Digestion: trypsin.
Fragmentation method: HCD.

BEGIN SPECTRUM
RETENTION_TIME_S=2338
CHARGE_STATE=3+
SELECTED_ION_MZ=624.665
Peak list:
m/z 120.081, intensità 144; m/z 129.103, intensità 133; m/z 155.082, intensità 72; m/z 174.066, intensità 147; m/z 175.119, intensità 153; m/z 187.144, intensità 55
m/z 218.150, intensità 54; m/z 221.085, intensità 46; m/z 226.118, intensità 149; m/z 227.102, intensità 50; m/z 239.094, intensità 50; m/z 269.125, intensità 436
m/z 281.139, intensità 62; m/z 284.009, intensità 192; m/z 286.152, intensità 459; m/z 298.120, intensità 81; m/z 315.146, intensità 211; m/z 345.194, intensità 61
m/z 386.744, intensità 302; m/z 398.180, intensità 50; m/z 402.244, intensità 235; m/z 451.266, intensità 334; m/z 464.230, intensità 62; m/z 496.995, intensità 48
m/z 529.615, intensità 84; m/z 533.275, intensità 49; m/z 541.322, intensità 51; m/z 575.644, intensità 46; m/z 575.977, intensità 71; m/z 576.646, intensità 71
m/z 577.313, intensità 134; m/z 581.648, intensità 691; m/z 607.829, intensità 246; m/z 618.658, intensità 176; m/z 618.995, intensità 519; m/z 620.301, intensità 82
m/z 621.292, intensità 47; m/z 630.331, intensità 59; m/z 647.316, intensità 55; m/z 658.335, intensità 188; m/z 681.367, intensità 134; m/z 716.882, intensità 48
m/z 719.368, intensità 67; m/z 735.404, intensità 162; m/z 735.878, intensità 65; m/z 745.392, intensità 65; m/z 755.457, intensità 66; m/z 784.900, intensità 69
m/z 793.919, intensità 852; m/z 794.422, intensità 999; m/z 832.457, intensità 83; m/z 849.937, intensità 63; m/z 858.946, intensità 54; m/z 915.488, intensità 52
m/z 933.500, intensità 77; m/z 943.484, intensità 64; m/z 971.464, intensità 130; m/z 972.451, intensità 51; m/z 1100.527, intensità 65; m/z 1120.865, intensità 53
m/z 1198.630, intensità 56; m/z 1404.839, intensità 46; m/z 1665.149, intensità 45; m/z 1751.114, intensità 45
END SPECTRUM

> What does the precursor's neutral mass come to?
Result 1870.973 Da; calc: (m/z − 1.00728) × 3.

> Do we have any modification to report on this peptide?
No, none to report.

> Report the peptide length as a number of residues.
Its length is 17 residues.

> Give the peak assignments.
175.119 (y1 +R), 402.244 (y4 +GLG), 386.744 (y7++ +TLR), 451.266 (y8++ +E), 607.829 (y11++ +PSE), 681.367 (y12++ +F), 716.882 (y13++ +A), 745.392 (y14++ +G), 793.919 (y15++ +P), 529.615 (y15+++), 581.648 (y16+++ +R), 286.152 (b2 +ER), 658.335 (b6), 971.464 (b9 +PSE), 735.878 (b13++), 541.322 (y5-NH3), 755.457 (y7-NH3), 269.125 (b2-NH3), 618.658 (precursor-H2O+++), 155.082 (int. PG), 226.118 (int. PGA), 120.081 (imm F), 794.422 (y15++ iso1)

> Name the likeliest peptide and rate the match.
{"ERPGAFPSEETLRGLGR": 0.99}